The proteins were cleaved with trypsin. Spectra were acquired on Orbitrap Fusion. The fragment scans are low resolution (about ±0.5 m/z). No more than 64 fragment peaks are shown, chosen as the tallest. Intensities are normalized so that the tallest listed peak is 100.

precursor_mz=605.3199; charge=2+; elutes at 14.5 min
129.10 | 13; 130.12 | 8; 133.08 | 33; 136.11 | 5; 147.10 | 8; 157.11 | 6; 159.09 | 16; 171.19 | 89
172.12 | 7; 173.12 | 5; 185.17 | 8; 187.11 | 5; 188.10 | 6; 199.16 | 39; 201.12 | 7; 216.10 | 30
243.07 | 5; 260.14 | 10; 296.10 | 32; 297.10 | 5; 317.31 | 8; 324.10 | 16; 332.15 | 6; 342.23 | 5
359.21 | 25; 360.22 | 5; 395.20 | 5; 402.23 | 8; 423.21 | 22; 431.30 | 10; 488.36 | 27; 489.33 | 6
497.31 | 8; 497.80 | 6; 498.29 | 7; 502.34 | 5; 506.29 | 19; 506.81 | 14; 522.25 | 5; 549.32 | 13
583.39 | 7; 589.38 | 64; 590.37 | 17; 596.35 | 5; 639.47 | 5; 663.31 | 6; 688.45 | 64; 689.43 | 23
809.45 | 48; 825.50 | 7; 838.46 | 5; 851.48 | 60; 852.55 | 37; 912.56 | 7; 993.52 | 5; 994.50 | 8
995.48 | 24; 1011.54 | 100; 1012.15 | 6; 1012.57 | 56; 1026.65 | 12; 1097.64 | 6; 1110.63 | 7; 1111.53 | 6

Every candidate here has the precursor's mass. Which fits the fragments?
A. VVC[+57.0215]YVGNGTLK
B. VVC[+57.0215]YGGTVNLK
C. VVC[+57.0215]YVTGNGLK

VVC[+57.0215]YVTGNGLK, candidate C. Matched b and y ions per candidate: 11 for A, 10 for B and 14 for C.

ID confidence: almost certain
Assigned peaks:
- y1-H2O, 129.10
- immonium Y, 136.11
- y1, 147.10
- a2, 171.19
- b2, 199.16
- y2, 260.14
- y3, 317.31
- b3-NH3, 342.23
- b3, 359.21
- b3 isotope, 360.22
- y4, 431.30
- y5, 488.36
- y5 isotope, 489.33
- y9-H2O(2+), 497.31
- y9(2+), 506.29
- b4, 522.25
- y6, 589.38
- y6 isotope, 590.37
- prec-H2O(2+), 596.35
- y7, 688.45
- y7 isotope, 689.43
- y8, 851.48
- y8 isotope, 852.55
- y9-H2O, 993.52
- y9-NH3, 994.50
- y9, 1011.54
- y10, 1110.63